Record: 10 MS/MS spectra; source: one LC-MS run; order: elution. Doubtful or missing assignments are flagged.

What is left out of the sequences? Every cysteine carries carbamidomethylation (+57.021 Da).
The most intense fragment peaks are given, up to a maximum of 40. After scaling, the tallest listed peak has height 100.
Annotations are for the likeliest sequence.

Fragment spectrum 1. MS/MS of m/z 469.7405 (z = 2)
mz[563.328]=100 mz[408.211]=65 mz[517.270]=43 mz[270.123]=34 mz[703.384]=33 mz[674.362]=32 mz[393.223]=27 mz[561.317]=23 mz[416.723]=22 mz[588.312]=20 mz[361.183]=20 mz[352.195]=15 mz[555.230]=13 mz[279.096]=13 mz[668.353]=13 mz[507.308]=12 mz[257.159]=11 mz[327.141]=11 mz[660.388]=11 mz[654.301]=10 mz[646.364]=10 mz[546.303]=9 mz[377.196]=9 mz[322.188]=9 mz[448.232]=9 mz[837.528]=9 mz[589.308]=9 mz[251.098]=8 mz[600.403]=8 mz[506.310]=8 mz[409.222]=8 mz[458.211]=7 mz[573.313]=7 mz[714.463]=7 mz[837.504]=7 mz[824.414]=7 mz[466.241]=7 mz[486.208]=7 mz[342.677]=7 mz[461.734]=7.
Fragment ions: 251.098: a2, 279.096: b2, 322.188: y5-NH3++, 448.232: y3, 561.317: y4, 660.388: y5
Interpretation: YDVLICR
Assignment confidence: fairly confident, 90%
Elemental formula: C41H67N11O12S
Precursor error: -2.9 ppm
Explained intensity: 11%
Organism: Homo sapiens

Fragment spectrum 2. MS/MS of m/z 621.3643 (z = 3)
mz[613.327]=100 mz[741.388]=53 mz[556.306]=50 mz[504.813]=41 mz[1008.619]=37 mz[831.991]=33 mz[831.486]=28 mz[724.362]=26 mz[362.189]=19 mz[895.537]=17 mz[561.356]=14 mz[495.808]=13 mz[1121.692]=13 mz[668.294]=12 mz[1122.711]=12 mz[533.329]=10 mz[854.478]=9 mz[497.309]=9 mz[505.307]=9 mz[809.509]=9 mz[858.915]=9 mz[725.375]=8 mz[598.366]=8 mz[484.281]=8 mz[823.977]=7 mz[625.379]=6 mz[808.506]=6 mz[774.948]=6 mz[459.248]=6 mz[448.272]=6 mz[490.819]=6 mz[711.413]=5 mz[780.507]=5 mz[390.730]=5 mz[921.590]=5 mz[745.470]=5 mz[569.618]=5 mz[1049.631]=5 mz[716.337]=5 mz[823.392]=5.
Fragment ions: 362.189: y8-H2O++, 448.272: b8++, 459.248: y5, 484.281: y10++, 495.808: b9-H2O++, 504.813: b9++, 556.306: y6, 561.356: b10++, 598.366: b5, 613.327: y7, 625.379: b11++, 724.362: y8-NH3, 741.388: y8, 774.948: y15++, 780.507: a7, 808.506: b7, 831.486: y16++, 831.991: y16++ isotope, 854.478: y9, 895.537: b8, 1008.619: b9, 1121.692: b10
Interpretation: TVLQRPLSLIQGPPGTGK
Assignment confidence: confident, 99%
Elemental formula: C83H144N24O24
Precursor error: -4.0 ppm
Explained intensity: 79%
Organism: Homo sapiens

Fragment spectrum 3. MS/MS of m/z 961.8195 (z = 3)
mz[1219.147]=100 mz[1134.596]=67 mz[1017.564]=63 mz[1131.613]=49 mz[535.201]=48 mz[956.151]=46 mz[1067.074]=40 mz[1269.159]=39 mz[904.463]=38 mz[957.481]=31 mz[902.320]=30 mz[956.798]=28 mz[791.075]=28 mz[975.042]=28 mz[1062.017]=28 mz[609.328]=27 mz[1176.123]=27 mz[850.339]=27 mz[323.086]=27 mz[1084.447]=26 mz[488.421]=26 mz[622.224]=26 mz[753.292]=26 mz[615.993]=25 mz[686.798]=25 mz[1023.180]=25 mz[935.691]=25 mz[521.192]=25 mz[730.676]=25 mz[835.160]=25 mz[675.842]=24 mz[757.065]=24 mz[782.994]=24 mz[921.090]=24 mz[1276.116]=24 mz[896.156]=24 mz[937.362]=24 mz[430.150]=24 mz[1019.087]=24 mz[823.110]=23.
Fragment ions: 430.150: b5-H2O, 535.201: b6, 622.224: b7, 850.339: b9, 937.362: b10, 956.151: p-NH3+++, 1017.564: y18++, 1067.074: y19++, 1131.613: y20++, 1269.159: y23++
Interpretation: SSGDTSSEVSTVELLHLQQQQALQAAR
Assignment confidence: tentative, 60%
Next best: none of these - tentative, 40%

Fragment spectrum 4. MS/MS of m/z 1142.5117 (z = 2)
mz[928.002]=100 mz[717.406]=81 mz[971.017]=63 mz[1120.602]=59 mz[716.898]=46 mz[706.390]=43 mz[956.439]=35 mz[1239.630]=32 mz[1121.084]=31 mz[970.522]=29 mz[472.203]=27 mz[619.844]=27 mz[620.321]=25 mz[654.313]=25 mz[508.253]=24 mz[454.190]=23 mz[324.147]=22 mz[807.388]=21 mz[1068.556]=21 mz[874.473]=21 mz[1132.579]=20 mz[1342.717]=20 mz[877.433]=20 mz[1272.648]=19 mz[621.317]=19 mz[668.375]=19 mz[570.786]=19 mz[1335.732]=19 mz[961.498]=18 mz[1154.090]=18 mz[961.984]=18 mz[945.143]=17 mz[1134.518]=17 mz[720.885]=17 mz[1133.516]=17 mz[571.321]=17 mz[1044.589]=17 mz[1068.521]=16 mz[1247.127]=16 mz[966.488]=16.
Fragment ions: 472.203: b5-H2O, 654.313: y6, 1068.521: y10, 1133.516: p-H2O++
Interpretation: SDVTSYDYDAVLTEAGDYTAK
Assignment confidence: tentative, 60%
Next best: none of these - tentative, 40%

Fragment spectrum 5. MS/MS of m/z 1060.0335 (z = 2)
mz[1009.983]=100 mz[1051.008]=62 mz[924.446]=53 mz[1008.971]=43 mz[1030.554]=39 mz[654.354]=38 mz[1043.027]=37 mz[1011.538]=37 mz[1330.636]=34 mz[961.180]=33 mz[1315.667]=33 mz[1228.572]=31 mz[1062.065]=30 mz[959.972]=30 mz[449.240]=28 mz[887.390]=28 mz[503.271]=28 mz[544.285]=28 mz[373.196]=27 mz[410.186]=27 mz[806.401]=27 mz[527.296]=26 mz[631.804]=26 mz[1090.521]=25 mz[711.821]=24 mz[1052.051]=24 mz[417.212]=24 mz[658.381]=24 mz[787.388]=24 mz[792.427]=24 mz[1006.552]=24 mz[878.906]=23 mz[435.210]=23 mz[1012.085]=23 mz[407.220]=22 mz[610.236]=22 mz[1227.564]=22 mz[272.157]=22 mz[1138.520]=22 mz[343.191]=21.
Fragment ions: 272.157: b3, 417.212: b4-H2O, 787.388: y7-H2O, 924.446: y17++, 959.972: y18++, 1011.538: b10-H2O, 1051.008: p-H2O++, 1090.521: y10, 1227.564: y11, 1228.572: y11 isotope
Interpretation: SLAYLTAATHGLDEEAESLK
Assignment confidence: tentative, 60%
Next best: none of these - tentative, 40%

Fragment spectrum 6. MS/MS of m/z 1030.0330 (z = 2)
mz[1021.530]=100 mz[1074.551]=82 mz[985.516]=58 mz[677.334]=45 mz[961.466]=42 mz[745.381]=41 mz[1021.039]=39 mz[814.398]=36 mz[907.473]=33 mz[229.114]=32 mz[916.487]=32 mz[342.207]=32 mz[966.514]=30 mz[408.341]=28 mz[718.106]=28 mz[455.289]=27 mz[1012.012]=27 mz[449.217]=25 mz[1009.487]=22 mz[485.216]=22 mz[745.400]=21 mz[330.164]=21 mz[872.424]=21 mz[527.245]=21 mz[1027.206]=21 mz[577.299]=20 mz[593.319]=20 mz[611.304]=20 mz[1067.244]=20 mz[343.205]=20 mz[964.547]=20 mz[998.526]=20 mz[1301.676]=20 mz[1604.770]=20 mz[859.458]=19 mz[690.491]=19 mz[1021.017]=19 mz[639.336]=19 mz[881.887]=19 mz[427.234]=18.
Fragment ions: 229.114: b2, 342.207: b3, 455.289: b4, 639.336: b6-H2O, 677.334: y6, 745.381: y13++, 814.398: y7, 872.424: b8, 907.473: y16-NH3++, 961.466: y8, 985.516: b9, 1021.039: p-H2O++, 1021.530: p-NH3++, 1074.551: y9, 1301.676: y11, 1604.770: y14
Interpretation: EVIIDSTNIIFHCAATVR
Assignment confidence: confident, 99%
Elemental formula: C90H147N25O28S
Precursor error: -2.6 ppm
Explained intensity: 55%
Organism: Homo sapiens

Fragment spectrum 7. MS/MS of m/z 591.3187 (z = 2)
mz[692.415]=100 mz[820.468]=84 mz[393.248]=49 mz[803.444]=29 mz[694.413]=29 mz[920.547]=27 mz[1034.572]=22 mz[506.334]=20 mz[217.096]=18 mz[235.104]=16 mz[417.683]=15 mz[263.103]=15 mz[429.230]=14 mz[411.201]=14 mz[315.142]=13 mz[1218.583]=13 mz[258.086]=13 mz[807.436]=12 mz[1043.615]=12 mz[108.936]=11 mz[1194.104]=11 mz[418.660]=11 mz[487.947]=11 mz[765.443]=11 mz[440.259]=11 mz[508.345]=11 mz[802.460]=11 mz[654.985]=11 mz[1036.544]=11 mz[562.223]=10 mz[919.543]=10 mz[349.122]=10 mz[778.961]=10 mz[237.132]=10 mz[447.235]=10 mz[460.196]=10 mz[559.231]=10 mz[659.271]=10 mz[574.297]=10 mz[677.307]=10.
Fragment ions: 235.104: a2, 263.103: b2, 393.248: y3, 506.334: y4, 692.415: y5, 803.444: y6-NH3, 820.468: y6, 919.543: y7, 1034.572: y8
Interpretation: FDVQWIFVK
Assignment confidence: confident, 99%
Elemental formula: C60H84N12O13
Precursor error: -4.4 ppm
Explained intensity: 47%
Organism: Homo sapiens

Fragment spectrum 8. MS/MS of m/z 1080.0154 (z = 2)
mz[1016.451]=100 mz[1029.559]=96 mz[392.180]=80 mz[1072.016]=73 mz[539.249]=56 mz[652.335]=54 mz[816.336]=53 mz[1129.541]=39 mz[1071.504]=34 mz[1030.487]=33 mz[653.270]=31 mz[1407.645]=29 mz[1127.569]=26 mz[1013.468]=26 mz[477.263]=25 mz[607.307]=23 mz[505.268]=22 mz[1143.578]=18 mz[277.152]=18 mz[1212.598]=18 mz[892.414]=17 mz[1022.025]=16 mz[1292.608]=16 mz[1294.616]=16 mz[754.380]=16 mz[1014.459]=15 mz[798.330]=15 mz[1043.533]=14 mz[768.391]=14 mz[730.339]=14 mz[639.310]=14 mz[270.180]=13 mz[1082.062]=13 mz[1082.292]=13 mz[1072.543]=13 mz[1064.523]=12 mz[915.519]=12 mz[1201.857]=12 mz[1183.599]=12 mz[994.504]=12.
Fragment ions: 277.152: b2, 392.180: b3, 505.268: b4, 652.335: b5, 653.270: y5, 798.330: y6-H2O, 816.336: y6, 1013.468: b8-NH3, 1016.451: y8, 1030.487: b8, 1071.504: p-NH3++, 1129.541: y9, 1143.578: b9, 1212.598: b10-H2O, 1292.608: y10
Interpretation: YLDLFTNYISLYNTCMK
Assignment confidence: confident, 99%
Elemental formula: C99H147N21O29S2
Precursor error: +2.2 ppm
Explained intensity: 49%
Organism: Homo sapiens

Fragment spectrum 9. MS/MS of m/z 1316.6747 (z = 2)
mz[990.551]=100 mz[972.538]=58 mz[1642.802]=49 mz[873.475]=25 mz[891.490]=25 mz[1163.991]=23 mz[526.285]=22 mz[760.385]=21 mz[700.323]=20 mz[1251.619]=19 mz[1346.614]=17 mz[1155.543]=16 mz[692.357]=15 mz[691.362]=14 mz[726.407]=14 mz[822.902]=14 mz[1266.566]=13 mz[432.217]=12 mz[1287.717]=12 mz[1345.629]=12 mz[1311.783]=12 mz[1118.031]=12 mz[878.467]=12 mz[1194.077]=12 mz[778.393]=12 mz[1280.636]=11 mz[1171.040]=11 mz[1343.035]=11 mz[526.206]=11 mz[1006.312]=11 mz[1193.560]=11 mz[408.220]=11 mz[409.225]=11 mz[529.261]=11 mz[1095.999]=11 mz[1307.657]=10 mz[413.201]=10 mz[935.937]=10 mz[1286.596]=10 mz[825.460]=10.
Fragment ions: 408.220: y3, 413.201: b4-H2O, 526.285: b5-H2O, 691.362: b6, 700.323: y5, 760.385: b7-H2O, 778.393: b7, 873.475: b8-H2O, 891.490: b8, 972.538: b9-H2O, 990.551: b9, 1287.717: b12, 1307.657: p-H2O++, 1345.629: y11, 1642.802: y14
Interpretation: TLSELFSLVPSLTVNTTEYENFK
Assignment confidence: fairly confident, 90%
Elemental formula: C120H186N26O40
Precursor error: +1.1 ppm
Explained intensity: 56%
Organism: Homo sapiens

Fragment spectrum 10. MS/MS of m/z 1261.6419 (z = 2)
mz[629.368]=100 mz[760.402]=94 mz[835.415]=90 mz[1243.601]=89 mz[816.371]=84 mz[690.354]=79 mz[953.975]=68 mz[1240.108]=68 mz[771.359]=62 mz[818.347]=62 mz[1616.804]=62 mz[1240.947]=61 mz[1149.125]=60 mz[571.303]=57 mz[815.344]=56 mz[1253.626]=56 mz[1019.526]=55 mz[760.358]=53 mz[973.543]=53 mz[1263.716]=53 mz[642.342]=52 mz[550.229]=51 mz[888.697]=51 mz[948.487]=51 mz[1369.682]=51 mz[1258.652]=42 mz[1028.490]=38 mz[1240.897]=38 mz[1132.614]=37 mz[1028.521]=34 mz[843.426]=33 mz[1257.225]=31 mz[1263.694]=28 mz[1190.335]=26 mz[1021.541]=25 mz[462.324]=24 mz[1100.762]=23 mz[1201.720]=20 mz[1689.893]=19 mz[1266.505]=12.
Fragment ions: 550.229: y4, 815.344: y6, 835.415: b8, 1019.526: b10, 1132.614: b11, 1243.601: y10, 1616.804: y13, 1689.893: b16-H2O
Interpretation: TEVSLSAFALLFSELVQHCQSR
Assignment confidence: fairly confident, 90%
Elemental formula: C111H176N30O35S
Precursor error: +2.3 ppm
Explained intensity: 22%
Organism: Homo sapiens

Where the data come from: The analysed material came from Homo sapiens. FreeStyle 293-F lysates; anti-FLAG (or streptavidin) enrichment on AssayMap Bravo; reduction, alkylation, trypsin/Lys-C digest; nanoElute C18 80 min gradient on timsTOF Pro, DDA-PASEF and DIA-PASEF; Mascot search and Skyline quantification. Experimental condition: strain: FreeStyle 293-F; material: cells; treatment: biotinylated GCGR agonist; dose: 1 µM; time: 10 min. Digestion of the proteins employed trypsin.